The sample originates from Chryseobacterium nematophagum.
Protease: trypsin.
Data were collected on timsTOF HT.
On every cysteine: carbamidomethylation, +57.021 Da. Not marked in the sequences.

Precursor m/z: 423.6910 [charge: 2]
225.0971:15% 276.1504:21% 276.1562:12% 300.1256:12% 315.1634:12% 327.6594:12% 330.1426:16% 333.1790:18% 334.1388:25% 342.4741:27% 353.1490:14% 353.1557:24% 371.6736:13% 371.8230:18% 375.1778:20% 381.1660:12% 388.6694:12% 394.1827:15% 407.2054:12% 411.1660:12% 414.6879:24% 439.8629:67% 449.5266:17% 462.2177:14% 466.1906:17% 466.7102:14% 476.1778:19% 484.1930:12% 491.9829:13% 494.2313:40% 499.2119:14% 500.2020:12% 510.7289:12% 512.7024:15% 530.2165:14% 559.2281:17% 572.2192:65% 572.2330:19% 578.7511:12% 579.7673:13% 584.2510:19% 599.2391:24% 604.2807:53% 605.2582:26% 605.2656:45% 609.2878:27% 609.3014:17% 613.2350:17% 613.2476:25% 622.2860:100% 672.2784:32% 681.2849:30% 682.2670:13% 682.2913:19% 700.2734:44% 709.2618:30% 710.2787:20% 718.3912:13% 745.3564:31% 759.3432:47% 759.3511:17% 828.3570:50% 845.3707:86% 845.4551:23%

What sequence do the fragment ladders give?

A neutral mass of 845.367 Da follows from the precursor at m/z 423.6910 with charge 2+.

y ladder (C-terminus first), start = water + proton (19.018):
y2 276.1562: +257.1384 = a gap that fits E + K, or R + T (order open)
y4 494.2313: +218.0751 = a gap that fits A + M(+15.99), or M + S (order open)
y5 622.2860: +128.0547 = Q
y6 759.3432: +137.0572 = H
MH+ exceeds the last y ion by 87.03, corresponding to S

b ions in order from the N-terminus, measured from a proton (1.007):
b2 225.0971: +224.0898 = a gap that fits H + S (order open)
b3 353.1557: +128.0586 = Q
b(n) 700.2734: +347.1177 = residues left unassigned
From the last b ion to the whole peptide (MH+ - H2O): 128.09 = K

Joining the ladders at b 700.2734 and y 276.1562: 129.05 = E

Combined: SHQ{218.0751}EK. These steps give only the mass of each gap.

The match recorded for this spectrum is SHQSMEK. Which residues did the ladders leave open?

SM weighs 218.073, for the gap of 218.0751.
The whole peptide comes to 845.370 Da, against 845.367 measured.

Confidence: very likely, 95%
What each peak is: y5 622.2860 | y5-H2O 604.2807 | y6 759.3432 | b6 700.2734 | y4 494.2313 | a6 672.2784 | y5-NH3 605.2582 | b3 353.1557 | prec-H2O 2+ 414.6879 | internal-QSME 476.1778 | b2 225.0971 | b6-H2O 682.2670 | y2 276.1562